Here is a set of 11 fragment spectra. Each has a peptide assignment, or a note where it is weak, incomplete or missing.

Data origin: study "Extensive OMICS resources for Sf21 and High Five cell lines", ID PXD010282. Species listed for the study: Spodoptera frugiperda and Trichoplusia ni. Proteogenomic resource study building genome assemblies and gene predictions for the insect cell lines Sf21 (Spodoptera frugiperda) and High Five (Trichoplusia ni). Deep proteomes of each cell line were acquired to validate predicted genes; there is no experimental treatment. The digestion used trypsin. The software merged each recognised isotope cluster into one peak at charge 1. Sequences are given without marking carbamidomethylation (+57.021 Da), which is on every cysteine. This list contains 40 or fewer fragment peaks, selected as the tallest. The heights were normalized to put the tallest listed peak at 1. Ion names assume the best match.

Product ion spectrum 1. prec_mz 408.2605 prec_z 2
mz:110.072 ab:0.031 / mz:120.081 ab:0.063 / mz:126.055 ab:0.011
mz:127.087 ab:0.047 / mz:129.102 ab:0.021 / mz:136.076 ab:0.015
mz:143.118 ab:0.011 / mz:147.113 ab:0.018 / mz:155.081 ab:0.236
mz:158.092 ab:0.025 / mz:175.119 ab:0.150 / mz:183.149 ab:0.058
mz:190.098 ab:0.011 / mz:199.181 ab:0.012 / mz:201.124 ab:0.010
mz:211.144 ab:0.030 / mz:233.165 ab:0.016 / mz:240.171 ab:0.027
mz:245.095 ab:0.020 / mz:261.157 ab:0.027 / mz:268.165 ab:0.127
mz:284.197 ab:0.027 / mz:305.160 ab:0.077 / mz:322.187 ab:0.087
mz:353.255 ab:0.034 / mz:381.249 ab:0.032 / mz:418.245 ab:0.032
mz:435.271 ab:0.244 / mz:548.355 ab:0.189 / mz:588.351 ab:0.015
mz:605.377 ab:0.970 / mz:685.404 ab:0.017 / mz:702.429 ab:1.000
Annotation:
175.119 → y1 +R
322.187 → y2 +F
435.271 → y3 +I
548.355 → y4 +I
605.377 → y5 +G
702.429 → y6 +P
211.144 → b2 +IP
268.165 → b3 +G
381.249 → b4 +I
158.092 → y1-NH3
305.160 → y2-NH3
418.245 → y3-NH3
588.351 → y5-NH3
685.404 → y6-NH3
183.149 → a2
240.171 → a3
353.255 → a4
127.087 → internal-PG-CO
155.081 → internal-PG
233.165 → internal-IF-CO
261.157 → internal-IF
284.197 → internal-GII
120.081 → imm F
Peptide matches:
  IPGIIFR 95%
Molecular formula: C40H66N10O8
Monoisotopic mass: 814.5065 Da
Measured neutral mass: 814.506 Da
Stretches of unproven order: none

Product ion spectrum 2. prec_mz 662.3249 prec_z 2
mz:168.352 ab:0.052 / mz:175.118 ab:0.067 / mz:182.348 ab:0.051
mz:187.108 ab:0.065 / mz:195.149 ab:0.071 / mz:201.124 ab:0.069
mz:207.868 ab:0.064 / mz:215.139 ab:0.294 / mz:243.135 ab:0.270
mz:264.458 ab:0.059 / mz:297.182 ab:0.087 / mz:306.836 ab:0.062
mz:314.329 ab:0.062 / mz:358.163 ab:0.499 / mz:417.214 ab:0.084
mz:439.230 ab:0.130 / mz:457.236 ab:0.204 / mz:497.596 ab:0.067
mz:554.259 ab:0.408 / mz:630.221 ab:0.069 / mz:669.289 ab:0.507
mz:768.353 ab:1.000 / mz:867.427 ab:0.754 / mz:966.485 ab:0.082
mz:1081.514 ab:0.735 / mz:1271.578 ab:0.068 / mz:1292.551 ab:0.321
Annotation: no assignments
Peptide matches: unidentified
Measured neutral mass: 1322.635 Da

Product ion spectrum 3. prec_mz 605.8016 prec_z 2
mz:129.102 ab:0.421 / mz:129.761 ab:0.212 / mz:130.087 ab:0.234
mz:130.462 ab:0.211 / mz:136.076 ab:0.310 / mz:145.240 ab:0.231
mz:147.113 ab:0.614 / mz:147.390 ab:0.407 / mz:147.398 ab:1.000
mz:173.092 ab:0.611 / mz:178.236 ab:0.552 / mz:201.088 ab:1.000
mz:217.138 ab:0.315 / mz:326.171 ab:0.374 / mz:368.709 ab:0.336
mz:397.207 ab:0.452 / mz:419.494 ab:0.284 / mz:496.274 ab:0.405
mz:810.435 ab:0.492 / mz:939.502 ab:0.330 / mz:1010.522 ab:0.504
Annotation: no assignments
Peptide matches: unidentified
Measured neutral mass: 1209.589 Da

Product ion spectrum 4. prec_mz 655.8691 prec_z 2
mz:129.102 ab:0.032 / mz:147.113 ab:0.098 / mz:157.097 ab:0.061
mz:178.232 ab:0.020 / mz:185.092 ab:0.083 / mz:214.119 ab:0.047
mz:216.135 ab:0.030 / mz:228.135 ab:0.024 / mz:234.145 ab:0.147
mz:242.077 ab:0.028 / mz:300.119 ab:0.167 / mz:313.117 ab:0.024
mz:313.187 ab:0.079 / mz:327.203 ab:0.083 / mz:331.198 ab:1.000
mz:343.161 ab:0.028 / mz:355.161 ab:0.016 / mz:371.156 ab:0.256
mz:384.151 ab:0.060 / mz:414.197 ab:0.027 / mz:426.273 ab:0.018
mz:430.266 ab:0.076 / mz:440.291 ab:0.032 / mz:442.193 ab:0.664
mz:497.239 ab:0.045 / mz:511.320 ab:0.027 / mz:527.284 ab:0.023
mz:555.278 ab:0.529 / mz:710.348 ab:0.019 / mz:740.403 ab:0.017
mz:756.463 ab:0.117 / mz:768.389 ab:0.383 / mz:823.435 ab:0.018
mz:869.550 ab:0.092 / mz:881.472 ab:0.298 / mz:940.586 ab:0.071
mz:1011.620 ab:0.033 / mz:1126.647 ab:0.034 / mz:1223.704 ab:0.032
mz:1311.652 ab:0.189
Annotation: no assignments
Peptide matches: unassigned
Measured neutral mass: 1309.724 Da

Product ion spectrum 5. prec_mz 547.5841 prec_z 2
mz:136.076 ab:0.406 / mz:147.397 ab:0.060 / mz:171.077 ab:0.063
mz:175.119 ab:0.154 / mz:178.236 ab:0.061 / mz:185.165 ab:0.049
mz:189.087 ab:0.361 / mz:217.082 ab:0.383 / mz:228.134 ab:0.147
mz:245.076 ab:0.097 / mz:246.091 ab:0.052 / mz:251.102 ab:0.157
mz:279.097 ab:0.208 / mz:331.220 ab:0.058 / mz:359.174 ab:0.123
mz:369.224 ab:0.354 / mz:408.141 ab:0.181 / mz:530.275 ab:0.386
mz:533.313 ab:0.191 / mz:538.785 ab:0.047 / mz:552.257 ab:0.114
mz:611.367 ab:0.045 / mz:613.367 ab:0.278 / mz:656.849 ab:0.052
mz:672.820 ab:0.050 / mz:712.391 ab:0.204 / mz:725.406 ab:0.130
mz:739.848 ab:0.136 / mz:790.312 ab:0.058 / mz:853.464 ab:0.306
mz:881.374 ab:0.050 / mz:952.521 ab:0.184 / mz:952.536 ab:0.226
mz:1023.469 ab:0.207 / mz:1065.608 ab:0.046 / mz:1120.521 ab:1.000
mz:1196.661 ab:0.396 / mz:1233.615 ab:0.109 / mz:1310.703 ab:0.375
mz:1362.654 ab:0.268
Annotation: no assignments
Peptide matches: no confident match
Measured neutral mass: 1093.154 Da

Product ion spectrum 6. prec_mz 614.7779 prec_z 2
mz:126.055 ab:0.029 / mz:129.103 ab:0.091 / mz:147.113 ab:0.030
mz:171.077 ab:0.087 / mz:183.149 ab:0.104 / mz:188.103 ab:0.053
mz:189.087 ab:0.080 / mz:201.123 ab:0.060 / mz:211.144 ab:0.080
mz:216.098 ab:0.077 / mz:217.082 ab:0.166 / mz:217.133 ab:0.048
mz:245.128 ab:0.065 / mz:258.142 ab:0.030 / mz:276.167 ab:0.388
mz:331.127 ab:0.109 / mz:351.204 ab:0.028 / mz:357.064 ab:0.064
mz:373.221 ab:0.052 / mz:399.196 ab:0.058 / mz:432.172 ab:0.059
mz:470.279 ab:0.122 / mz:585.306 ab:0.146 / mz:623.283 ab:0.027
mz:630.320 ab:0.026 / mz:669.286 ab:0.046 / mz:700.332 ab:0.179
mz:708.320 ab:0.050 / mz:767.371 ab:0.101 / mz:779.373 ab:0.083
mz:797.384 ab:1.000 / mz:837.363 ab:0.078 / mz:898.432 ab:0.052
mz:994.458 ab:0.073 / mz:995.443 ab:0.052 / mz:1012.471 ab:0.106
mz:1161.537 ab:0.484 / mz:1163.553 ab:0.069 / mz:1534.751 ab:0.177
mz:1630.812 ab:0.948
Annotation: no assignments
Peptide matches: unknown
Measured neutral mass: 1227.541 Da

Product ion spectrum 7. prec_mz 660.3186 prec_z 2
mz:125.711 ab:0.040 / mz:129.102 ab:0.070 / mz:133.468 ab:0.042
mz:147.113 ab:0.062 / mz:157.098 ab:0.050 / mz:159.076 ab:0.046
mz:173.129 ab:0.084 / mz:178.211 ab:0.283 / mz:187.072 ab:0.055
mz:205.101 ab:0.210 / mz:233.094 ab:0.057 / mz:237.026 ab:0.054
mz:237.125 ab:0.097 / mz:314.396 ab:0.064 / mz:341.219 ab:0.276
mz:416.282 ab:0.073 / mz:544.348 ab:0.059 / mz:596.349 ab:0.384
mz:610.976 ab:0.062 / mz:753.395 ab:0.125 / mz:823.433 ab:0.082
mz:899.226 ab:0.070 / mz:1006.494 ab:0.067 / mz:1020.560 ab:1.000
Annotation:
147.113 → y1 +K
341.219 → y3 +PP
823.433 → y8
233.094 → b2 +TM
129.102 → y1-H2O
205.101 → a2
Peptide matches:
  TMTYDAPAQPPK 75%
Measured neutral mass: 1318.623 Da

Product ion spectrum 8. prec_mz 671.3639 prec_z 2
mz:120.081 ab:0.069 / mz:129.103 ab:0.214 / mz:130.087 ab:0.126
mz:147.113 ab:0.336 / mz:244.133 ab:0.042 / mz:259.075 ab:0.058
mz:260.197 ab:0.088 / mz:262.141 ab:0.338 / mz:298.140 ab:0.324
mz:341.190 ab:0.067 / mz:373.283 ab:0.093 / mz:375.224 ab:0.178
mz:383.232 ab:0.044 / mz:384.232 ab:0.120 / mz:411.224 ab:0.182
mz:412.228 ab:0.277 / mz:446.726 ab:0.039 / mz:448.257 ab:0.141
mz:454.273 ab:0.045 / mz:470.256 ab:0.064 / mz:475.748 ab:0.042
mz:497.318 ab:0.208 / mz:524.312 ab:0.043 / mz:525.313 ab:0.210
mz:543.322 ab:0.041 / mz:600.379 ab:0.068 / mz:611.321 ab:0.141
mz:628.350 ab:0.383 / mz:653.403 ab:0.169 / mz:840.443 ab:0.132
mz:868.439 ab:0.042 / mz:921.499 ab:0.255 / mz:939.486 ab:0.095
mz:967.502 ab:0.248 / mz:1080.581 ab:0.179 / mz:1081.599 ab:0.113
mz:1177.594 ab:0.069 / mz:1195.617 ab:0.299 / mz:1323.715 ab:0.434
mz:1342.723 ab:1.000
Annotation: no assignments
Peptide matches: no peptide assigned
Measured neutral mass: 1340.713 Da

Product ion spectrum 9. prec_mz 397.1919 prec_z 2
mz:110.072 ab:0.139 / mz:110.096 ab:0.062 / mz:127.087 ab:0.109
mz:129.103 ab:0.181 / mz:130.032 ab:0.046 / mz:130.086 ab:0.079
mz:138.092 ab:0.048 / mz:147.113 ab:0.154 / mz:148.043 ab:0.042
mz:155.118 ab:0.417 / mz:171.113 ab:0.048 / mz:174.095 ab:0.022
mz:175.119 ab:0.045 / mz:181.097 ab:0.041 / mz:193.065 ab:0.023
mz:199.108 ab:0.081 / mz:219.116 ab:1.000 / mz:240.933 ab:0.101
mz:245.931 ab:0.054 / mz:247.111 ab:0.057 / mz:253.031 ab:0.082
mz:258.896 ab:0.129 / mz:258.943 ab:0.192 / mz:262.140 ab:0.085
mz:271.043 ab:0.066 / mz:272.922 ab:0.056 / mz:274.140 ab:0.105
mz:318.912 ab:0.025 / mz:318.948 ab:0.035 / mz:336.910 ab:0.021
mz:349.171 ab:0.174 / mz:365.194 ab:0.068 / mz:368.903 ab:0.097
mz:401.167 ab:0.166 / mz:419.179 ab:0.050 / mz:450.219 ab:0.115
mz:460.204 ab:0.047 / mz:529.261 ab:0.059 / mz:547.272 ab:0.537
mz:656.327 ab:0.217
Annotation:
147.113 → y1 +K
262.140 → y2 +D
349.171 → y3 +S
450.219 → y4 +T
547.272 → y5 +P
274.140 → y5^2+
247.111 → b2 +M(+15.99)V
129.103 → y1-H2O
130.086 → y1-NH3
529.261 → y5-H2O
219.116 → a2
365.194 → prec-CH4SO^2+
171.113 → internal-PT-CO
181.097 → internal-PT-H2O
199.108 → internal-PT
401.167 → internal-PTSD
Peptide matches:
  M(+15.99)VPTSDK 90%
Molecular formula: C32H56N8O13S
Monoisotopic mass: 792.3688 Da
Measured neutral mass: 792.369 Da
Stretches of unproven order: M1-V2

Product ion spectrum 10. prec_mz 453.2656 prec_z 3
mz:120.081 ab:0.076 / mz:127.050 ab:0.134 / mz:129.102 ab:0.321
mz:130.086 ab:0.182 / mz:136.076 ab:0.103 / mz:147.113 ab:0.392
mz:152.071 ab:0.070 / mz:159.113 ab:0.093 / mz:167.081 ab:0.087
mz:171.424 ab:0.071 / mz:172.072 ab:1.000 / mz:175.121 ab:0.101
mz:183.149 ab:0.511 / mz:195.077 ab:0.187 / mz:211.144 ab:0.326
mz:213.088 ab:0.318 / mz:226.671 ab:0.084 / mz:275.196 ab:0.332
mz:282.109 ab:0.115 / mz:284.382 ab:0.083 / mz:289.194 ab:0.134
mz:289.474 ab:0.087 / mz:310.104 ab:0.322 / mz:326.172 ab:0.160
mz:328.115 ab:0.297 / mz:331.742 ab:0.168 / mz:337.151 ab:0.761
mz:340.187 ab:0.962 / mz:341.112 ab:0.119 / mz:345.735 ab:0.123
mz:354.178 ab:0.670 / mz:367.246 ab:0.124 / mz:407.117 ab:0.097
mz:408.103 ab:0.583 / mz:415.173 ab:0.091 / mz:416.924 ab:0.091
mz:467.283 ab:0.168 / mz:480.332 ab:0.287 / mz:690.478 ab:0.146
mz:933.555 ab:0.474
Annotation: no assignments
Peptide matches: none found
Measured neutral mass: 1356.775 Da

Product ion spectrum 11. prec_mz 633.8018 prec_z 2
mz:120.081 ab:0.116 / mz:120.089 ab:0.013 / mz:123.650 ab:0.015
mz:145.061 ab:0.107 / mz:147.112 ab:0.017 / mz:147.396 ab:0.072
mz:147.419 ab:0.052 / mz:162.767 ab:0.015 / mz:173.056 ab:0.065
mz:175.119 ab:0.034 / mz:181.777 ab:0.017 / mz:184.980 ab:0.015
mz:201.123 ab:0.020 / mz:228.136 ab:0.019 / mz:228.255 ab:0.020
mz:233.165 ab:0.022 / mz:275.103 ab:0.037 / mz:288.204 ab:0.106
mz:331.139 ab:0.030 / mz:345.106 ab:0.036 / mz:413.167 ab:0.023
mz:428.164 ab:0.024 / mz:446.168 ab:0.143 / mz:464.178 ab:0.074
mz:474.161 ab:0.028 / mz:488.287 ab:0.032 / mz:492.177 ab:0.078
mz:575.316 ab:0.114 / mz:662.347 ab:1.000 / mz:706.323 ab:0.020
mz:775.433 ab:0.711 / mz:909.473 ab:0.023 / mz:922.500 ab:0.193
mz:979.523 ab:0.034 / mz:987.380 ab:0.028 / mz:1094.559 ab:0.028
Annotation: no assignments
Peptide matches: no reliable match
Measured neutral mass: 1265.589 Da